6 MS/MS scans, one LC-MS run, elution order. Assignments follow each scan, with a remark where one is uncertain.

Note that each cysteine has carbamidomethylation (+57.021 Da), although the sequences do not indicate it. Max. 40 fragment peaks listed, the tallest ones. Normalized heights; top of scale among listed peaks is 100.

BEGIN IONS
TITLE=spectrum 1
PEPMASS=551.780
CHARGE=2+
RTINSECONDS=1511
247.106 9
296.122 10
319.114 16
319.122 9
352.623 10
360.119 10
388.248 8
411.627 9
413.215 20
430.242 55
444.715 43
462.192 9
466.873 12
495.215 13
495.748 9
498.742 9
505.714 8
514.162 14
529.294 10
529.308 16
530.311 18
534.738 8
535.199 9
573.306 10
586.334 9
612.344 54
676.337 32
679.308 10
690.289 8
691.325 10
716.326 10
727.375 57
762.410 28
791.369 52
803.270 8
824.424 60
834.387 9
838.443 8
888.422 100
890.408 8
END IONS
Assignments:
| m/z | ion |
|---|---|
| 430.242 | y4 |
| 529.308 | y5 +V |
| 676.337 | y6 +M[Oxidation] |
| 791.369 | y7 +D |
| 888.422 | y8 +P |
| 444.715 | y8 2+ |
| 413.215 | y4-NH3 |
| 612.344 | y6-CH4SO |
| 727.375 | y7-CH4SO |
| 824.424 | y8-CH4SO |
| 360.119 | internal-PDM[Oxidation] |
Candidate peptides:
1. ITPDM[Oxidation]VPSAR [confident]
Modified residues: oxidation on M5
Backbone bonds with an ion: 5 of 9

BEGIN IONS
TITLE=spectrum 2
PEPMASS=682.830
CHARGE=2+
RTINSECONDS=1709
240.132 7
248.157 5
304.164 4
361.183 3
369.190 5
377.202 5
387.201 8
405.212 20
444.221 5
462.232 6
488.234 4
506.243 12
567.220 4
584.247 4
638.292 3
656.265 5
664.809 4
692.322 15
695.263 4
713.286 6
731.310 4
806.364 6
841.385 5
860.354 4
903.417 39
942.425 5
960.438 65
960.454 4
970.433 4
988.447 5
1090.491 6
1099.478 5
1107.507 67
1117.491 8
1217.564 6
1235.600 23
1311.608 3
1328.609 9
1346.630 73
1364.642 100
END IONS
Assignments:
| m/z | ion |
|---|---|
| 248.157 | y2 +TK |
| 377.202 | y3 +E |
| 506.243 | y4 +E |
| 692.322 | y5 +W |
| 806.364 | y6 +N |
| 903.417 | y7 +P |
| 960.438 | y8 +G |
| 1107.507 | y9 +F |
| 1235.600 | y10 +K |
| 405.212 | b3 +EKF |
| 462.232 | b4 +G |
| 988.447 | b8 |
| 1117.491 | b9 +E |
| 488.234 | y4-H2O |
| 942.425 | y8-H2O |
| 240.132 | b2-H2O |
| 387.201 | b3-H2O |
| 444.221 | b4-H2O |
| 970.433 | b8-H2O |
| 1099.478 | b9-H2O |
| 960.454 | a8 |
| 1364.642 | parent |
| 656.265 | internal-PNWEE |
Candidate peptides:
1. EKFGPNWEETK [confident]
Modified residues: none
Backbone bonds with an ion: 9 of 10

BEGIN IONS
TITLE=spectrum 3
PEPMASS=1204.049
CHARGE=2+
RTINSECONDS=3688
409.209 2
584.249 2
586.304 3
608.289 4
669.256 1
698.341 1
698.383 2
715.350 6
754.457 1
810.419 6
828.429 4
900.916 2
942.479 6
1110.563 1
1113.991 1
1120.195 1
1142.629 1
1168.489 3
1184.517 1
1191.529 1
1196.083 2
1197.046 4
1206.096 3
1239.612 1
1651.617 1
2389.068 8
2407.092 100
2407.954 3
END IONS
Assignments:
| m/z | ion |
|---|---|
| 608.289 | y6 |
| 1168.489 | y11 |
| 586.304 | b5 |
| 715.350 | b6 +E |
| 828.429 | b7 +L |
| 942.479 | b8 +N |
| 1110.563 | b10 +PA |
| 1239.612 | b11 +E |
| 810.419 | b7-H2O |
| 2407.092 | parent |
Candidate peptides:
1. EETILELNPAENTDTESTEGSK [probable]
Modified residues: none
Backbone bonds with an ion: 7 of 21

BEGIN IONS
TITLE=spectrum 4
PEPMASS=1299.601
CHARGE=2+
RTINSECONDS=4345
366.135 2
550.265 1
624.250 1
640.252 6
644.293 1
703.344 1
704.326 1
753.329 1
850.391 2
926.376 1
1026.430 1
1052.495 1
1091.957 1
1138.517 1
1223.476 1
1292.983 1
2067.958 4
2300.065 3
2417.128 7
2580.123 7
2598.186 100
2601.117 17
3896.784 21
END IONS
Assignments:
| m/z | ion |
|---|---|
| 850.391 | y7 |
| 2067.958 | b20 |
| 2417.128 | b23 +SYV |
| 644.293 | b6-H2O |
| 2300.065 | b22-H2O |
| 2598.186 | parent |
Candidate peptides:
1. GEYKPSGQADQASTQSLFTASYVY [possible]

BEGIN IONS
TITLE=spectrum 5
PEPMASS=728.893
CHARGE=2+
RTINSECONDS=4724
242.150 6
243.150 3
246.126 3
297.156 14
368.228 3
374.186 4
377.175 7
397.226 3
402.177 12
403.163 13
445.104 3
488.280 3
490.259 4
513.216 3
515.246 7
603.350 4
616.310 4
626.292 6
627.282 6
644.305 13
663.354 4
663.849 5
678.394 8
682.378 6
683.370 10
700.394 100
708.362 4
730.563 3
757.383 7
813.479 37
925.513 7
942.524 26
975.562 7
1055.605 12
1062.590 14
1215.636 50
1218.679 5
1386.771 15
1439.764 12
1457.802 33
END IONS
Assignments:
| m/z | ion |
|---|---|
| 377.175 | y3 +SDR |
| 490.259 | y4 +L |
| 603.350 | y5 +I |
| 700.394 | y6 +P |
| 813.479 | y7 +I |
| 942.524 | y8 +E |
| 1055.605 | y9 +L |
| 1215.636 | y10 +C |
| 242.150 | b2 +LQ |
| 402.177 | b3 +C |
| 644.305 | b5 +LE |
| 757.383 | b6 +I |
| 682.378 | y6-H2O |
| 683.370 | y6-NH3 |
| 663.354 | y11-H2O 2+ |
| 626.292 | b5-H2O |
| 627.282 | b5-NH3 |
| 1062.590 | b9-H2O |
| 374.186 | a3 |
| 616.310 | a5 |
| 403.163 | internal-CLE |
Candidate peptides:
1. LQCLEIPILSDR [confident]
Modified residues: only the fixed ones
Backbone bonds with an ion: 8 of 11

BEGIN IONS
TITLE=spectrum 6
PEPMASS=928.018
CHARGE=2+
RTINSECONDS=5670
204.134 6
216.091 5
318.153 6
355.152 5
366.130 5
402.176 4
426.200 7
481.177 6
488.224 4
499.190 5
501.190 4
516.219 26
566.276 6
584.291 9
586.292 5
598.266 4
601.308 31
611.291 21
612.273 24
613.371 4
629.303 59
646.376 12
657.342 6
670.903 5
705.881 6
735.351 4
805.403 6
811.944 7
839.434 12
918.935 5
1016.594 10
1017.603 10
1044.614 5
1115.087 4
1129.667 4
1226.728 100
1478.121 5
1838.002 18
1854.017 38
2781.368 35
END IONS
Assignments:
| m/z | ion |
|---|---|
| 646.376 | y6 |
| 1016.594 | y10 |
| 1129.667 | y11 +I |
| 1226.728 | y12 +P |
| 402.176 | b4 |
| 516.219 | b5 +N |
| 629.303 | b6 +I |
| 839.434 | b8 +PI |
| 499.190 | b5-NH3 |
| 611.291 | b6-H2O |
| 612.273 | b6-NH3 |
| 488.224 | a5 |
| 601.308 | a6 |
| 1017.603 | y10 iso1 |
Candidate peptides:
1. SAGWNIPIGTLVSEGILK [probable]
Modified residues: none
Backbone bonds with an ion: 6 of 17

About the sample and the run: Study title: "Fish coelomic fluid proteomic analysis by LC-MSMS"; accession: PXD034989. The proteins had been digested by trypsin. These spectra were measured on timsTOF Pro.